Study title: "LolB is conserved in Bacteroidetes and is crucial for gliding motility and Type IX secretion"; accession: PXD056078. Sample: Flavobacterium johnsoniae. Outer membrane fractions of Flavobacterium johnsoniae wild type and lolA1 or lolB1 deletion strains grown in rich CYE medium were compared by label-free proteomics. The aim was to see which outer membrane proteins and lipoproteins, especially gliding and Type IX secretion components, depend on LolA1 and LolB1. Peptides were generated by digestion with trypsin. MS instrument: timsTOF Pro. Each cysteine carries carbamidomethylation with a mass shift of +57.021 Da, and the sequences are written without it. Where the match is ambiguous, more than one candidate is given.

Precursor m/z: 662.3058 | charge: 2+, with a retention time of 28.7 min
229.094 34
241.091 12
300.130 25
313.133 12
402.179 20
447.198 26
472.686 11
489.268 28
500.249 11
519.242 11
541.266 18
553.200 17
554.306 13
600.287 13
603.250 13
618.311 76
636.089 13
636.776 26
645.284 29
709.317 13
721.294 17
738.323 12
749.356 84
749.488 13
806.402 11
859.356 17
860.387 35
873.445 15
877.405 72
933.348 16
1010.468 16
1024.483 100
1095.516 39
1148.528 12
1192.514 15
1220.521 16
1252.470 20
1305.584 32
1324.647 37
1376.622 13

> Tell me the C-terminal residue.
That is lysine (K).

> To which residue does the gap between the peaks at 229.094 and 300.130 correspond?
Here the gap is 71.036, a match for alanine (A) with its residue mass of 71.037.

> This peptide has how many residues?
Number of residues: 11.

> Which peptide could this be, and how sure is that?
{"NNAFQMEDLNK": "secure, 99%"}

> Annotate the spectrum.
ion	m/z
b2	229.094
b3	300.130
b4	447.198
y4	489.268
y5-H2O	600.287
y5	618.311
y6	749.356
y7-NH3	860.387
y7	877.405
b8-NH3	933.348
y8	1024.483
y9	1095.516
y10-NH3	1192.514

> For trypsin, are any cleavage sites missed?
Zero.